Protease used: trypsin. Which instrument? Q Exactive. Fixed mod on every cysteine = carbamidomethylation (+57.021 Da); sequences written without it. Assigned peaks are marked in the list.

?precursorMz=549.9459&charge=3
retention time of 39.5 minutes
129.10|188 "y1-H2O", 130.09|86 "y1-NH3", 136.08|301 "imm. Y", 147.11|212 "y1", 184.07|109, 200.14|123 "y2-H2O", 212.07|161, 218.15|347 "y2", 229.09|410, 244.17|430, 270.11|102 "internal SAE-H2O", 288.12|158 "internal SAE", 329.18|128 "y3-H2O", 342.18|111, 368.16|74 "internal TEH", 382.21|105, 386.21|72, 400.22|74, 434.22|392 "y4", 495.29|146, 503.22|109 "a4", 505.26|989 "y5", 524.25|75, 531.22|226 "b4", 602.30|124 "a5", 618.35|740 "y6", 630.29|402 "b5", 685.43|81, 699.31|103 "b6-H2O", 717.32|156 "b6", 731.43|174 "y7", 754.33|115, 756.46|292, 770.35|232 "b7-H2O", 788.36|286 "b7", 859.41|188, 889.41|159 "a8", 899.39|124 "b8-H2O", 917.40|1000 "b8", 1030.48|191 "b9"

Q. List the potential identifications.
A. YTEHVSAEILASEAK (firm, 99%)

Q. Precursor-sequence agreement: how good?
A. A theoretical m/z of 549.9457 puts the error at +0.4 ppm.

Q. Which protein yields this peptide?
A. NADPH-dependent glutamate synthase (sudA, A0A0B7GTF1, Treponema phagedenis), residues 5 to 19.

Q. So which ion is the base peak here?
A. m/z 917.40 is b8: the first 8 residues (YTEHVSAE), charge 1+.